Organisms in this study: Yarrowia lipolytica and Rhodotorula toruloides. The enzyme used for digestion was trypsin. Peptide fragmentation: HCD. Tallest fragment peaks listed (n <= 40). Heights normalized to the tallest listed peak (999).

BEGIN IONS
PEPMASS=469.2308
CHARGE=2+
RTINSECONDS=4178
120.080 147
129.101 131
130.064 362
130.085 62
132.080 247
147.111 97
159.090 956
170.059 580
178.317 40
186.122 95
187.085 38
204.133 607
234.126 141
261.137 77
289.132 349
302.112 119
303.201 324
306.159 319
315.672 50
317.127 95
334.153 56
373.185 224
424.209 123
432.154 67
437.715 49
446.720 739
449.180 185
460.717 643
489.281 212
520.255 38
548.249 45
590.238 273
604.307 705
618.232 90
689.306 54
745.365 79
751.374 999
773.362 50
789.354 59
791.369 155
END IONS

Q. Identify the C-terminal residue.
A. Lysine (K)

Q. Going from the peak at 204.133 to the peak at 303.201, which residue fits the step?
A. They sit 99.068 apart, and that matches valine (V) (residue mass 99.068).

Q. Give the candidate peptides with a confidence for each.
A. WFDWVGK
Reliability: 99%

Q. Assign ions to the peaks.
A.
147.111 → y1
204.133 → y2
303.201 → y3
489.281 → y4
604.307 → y5
751.374 → y6
334.153 → b2
449.180 → b3
129.101 → y1-H2O
130.085 → y1-NH3
186.122 → y2-H2O
306.159 → a2
460.717 → precursor-NH3++
302.112 → internal DW
548.249 → internal FDWV
120.080 → imm(F)
159.090 → imm(W)

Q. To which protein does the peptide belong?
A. Zinc-binding oxidoreductase (Rt10032_c05g2342, A0A511KEC5, Rhodotorula toruloides), residues 281 to 287 (other genes whose proteins hold it: 2).

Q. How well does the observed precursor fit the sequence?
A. From the calculated m/z, 469.2320, an error of -2.5 ppm follows.